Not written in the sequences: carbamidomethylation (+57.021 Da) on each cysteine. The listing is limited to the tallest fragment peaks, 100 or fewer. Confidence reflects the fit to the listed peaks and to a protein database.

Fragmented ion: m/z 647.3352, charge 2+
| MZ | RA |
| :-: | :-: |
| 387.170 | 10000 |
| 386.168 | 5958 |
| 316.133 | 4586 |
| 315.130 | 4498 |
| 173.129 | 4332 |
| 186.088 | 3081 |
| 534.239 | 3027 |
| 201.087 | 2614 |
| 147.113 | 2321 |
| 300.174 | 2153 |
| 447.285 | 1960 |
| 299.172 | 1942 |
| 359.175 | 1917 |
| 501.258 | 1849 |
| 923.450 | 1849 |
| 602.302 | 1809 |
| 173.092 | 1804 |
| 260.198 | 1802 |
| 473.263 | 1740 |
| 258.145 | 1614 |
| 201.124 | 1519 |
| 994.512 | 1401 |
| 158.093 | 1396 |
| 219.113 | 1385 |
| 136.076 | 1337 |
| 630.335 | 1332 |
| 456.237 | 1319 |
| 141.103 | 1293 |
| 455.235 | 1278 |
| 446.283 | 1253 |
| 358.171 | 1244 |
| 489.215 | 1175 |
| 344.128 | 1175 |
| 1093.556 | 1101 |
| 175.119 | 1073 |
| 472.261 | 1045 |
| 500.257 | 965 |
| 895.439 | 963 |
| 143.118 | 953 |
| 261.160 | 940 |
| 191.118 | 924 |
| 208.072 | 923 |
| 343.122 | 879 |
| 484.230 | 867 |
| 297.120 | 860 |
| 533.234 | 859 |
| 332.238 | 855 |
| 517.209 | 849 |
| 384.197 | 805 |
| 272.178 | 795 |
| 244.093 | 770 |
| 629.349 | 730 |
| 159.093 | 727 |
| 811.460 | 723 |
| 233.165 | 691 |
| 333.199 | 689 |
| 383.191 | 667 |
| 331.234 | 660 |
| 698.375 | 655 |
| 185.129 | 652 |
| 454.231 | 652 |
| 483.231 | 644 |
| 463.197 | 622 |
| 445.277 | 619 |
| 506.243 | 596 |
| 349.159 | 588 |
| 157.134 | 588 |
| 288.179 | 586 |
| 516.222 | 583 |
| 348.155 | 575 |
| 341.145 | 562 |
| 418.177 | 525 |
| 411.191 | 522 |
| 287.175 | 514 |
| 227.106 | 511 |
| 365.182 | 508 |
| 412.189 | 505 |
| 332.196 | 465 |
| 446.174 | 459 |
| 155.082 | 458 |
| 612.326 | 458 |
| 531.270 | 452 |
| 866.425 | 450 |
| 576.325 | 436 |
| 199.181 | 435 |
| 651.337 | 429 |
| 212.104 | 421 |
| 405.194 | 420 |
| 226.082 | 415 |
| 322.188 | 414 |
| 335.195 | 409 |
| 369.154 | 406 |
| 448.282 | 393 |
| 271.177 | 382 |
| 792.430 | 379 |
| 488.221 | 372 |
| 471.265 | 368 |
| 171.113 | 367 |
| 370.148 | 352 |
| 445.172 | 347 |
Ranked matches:
- SLGLGSQFEEVK	60%
- something unlisted	40%
Precursor neutral mass: 1292.656 Da
Ion assignments: y1 147.11, a2 173.13, b2 201.12, b3 258.15, y5 651.34, y7 866.43, y8 923.45, y10 1093.56

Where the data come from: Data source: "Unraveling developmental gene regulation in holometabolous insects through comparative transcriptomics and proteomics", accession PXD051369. Species: Bombyx mori. Sample conditions: material: whole animal; time: egg, freshly laid (white); stage: egg. Digested with trypsin. Fragmentation: HCD; instrument: Orbitrap Exploris 480.